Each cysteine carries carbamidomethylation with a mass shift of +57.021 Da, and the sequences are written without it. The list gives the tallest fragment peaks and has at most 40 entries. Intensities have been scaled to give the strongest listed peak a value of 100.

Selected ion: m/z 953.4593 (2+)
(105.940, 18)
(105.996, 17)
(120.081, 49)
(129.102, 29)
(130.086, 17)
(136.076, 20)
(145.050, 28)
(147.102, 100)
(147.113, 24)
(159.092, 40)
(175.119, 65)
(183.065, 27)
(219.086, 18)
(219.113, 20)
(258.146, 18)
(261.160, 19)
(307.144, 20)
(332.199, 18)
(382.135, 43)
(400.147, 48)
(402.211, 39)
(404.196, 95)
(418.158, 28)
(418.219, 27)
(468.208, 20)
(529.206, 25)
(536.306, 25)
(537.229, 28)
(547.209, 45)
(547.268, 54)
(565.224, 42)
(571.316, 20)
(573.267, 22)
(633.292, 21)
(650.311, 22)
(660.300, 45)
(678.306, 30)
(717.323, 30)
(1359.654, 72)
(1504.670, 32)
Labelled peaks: 120.081 Imm-F | 159.092 Imm-W | 175.119 y1+ | 402.211 b4+ | 418.219 y3+ | 547.268 y4+ | 1359.654 b12+
Top hit: STGRPEVQELFDEGWR
Confidence: moderate
Next best: none found
Measured neutral mass: 1904.904 Da

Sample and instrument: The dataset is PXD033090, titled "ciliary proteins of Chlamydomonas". Species sampled: Chlamydomonas reinhardtii. Conditions of this sample: strain: 21gr (CC-1690, mt+); genotype: wild type; material: cilia. The sample was digested using trypsin. Instrument: Q Exactive HF; fragmentation: HCD.